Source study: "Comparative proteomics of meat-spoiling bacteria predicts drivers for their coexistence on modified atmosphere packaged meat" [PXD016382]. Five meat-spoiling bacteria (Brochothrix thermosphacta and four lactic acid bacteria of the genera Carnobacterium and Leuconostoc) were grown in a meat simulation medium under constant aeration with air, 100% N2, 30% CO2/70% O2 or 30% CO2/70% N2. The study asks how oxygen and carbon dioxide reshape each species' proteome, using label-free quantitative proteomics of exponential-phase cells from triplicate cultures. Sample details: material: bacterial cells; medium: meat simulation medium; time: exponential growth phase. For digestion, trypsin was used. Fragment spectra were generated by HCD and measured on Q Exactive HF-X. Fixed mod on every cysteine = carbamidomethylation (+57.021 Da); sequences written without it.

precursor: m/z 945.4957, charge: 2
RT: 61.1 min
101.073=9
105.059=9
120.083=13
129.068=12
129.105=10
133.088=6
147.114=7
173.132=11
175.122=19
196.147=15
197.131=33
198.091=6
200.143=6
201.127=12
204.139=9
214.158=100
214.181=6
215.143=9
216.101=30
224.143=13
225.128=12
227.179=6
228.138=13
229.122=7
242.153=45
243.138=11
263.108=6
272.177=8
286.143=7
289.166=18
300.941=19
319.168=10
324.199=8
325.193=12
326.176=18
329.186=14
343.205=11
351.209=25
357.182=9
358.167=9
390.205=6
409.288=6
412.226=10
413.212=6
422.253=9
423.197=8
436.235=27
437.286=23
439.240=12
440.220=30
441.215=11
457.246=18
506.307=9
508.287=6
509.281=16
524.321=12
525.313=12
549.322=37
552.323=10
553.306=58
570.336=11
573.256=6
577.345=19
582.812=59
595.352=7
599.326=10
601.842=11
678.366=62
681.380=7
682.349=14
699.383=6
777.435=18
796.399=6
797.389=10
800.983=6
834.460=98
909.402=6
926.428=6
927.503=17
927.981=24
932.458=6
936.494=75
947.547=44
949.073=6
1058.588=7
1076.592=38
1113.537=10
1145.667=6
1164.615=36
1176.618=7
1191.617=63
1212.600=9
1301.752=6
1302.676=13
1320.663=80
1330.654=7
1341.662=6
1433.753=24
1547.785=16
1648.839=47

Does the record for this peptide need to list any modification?
No.

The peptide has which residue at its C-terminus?
Arginine, R.

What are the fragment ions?
101.073 [a1], 120.083 [F immonium], 175.122 [y1], 197.131 [internal IT-H2O], 198.091 [internal TN-H2O], 200.143 [internal NL-CO], 201.127 [internal VE-CO], 214.158 [a2], 215.143 [internal IT], 216.101 [internal TN], 224.143 [b2-H2O], 225.128 [b2-NH3], 228.138 [internal NL], 229.122 [internal VE], 242.153 [b2], 243.138 [internal LE], 286.143 [internal GVE], 289.166 [y2], 325.193 [b3-H2O], 326.176 [b3-NH3], 329.186 [internal ITN], 343.205 [b3], 357.182 [internal NLE], 358.167 [internal LED], 390.205 [internal ELF], 436.235 [y3], 439.240 [b4-H2O], 440.220 [b4-NH3], 457.246 [b4], 549.322 [y4], 552.323 [b5-H2O], 553.306 [b5-NH3], 570.336 [b5], 678.366 [y5], 682.349 [b6-NH3], 699.383 [b6], 777.435 [y6], 796.399 [b7-H2O], 797.389 [b7-NH3], 834.460 [y7], 926.428 [b8-NH3], 936.494 [p-H2O^2+], 947.547 [y8], 1058.588 [y9-H2O], 1076.592 [y9], 1191.617 [y10], 1320.663 [y11], 1341.662 [b12], 1433.753 [y12], 1547.785 [y13], 1648.839 [y14]

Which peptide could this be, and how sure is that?
1) QITNLEDELGVELFNR - firm

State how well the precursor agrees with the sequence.
Referenced to the computed m/z of 945.4838, the error is +12.6 ppm.

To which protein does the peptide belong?
LysR family transcriptional regulator (gltC, A0A1D2KXY6, Brochothrix thermosphacta), residues 35 to 50.